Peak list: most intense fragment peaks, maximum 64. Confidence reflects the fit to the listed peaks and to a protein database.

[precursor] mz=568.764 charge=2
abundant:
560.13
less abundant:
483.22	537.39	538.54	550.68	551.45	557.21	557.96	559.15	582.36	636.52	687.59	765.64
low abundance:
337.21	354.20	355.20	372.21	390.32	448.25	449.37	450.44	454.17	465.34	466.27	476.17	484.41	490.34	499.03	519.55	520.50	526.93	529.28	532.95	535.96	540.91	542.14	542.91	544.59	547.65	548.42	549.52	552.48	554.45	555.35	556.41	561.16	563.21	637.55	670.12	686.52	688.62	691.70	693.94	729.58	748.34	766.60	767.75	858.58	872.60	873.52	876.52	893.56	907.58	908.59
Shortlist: {"ENGAEVFENK": 0.99}
PTMs: none
Chemical formula: C48H73N13O19
Bonds covered: 5 of 9
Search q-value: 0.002
Fragment annotation:
- b4-18, 354.20
- y3, 390.32
- b5-18, 483.22
- y4, 537.39
- y4 isotope, 538.54
- parent-18^2, 560.13
- b6-18, 582.36
- y5, 636.52
- y5 isotope, 637.55
- b8, 876.52
- y8, 893.56

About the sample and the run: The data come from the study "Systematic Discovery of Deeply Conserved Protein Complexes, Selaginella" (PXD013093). organism=Selaginella moellendorffii. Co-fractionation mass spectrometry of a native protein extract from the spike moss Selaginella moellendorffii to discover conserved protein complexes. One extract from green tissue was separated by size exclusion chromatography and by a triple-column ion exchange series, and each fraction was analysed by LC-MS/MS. Sample conditions: run type: fraction series; material: green tissue; extract: native protein extract, size exclusion chromatography; fraction: SEC fraction 03. Enzymatic digestion was performed using trypsin. Acquired on Orbitrap Fusion Lumos. Fragments were measured at unit resolution, so match them within 0.5 m/z.